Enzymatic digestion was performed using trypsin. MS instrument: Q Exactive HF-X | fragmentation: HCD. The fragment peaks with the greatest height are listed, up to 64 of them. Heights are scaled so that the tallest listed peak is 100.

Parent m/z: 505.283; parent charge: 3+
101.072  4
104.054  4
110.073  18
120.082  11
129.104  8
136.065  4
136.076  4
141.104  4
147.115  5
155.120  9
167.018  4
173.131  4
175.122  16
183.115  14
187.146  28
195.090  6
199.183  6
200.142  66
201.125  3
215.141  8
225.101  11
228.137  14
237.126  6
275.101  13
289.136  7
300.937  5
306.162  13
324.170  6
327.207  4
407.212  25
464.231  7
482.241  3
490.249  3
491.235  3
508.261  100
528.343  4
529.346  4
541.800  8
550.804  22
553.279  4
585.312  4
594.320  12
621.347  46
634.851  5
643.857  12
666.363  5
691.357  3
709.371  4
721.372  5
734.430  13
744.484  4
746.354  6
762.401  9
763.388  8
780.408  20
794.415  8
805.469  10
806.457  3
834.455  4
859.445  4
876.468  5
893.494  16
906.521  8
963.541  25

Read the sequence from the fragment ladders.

The neutral mass of the precursor (m/z 505.283, 3+) is 1512.827 Da.

y series, C-terminal end first, starting from the mass of water plus a proton (19.018):
y1 175.122: +156.104 = R
y2 306.162: +131.040 = M
y3 407.212: +101.050 = T
y4 508.261: +101.049 = T
y5 621.347: +113.086 = L/I
y6 734.430: +113.083 = L/I
y7 805.469: +71.039 = A
y8 906.521: +101.052 = T
y9 963.541: +57.020 = G
Taking the last y ion from MH+ leaves 550.29 = a gap (residues unknown)

b ladder, starting at 1.007 for a proton, read from the N-terminus:
b2 228.137: +227.130 = a gap, perhaps A + R, or L/I + N, or Q + V
b3 327.207: +99.070 = V
b 709.371: +382.164 = a gap (residues unknown)
b 780.408: +71.037 = A
b 893.494: +113.086 = L/I

Across the two ladders, b 327.207 to the complement of y 963.541: 224.09 = a gap, perhaps H + S

Partial sequence: [gap 227.130]V[gap 224.09]GTALLTTMR. I and L are not distinguished.

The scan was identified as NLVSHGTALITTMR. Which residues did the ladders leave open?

Gap 227.130 -> NL (227.127)
Gap 224.09 -> SH (224.091)
Calculated mass 1512.808 Da; observed 1512.827 Da.

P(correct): 99%
Marked peaks: 104.054 [M immonium], 110.073 [H immonium], 175.122 [y1], 187.146 [int. IT-CO], 195.090 [int. HG], 200.142 [a2], 215.141 [int. IT], 225.101 [int. SH], 228.137 [b2], 289.136 [y2-NH3], 306.162 [y2], 324.170 [int. VSH], 327.207 [b3], 407.212 [y3], 490.249 [y4-H2O], 491.235 [y4-NH3], 508.261 [y4], 541.800 [y10-H2O++], 550.804 [y10++], 585.312 [y11-H2O++], 594.320 [y11++], 621.347 [y5], 634.851 [y12-H2O++], 643.857 [y12++], 691.357 [b7-H2O], 709.371 [b7], 734.430 [y6], 762.401 [b8-H2O], 763.388 [b8-NH3], 780.408 [b8], 805.469 [y7], 876.468 [b9-NH3], 893.494 [b9], 906.521 [y8], 963.541 [y9]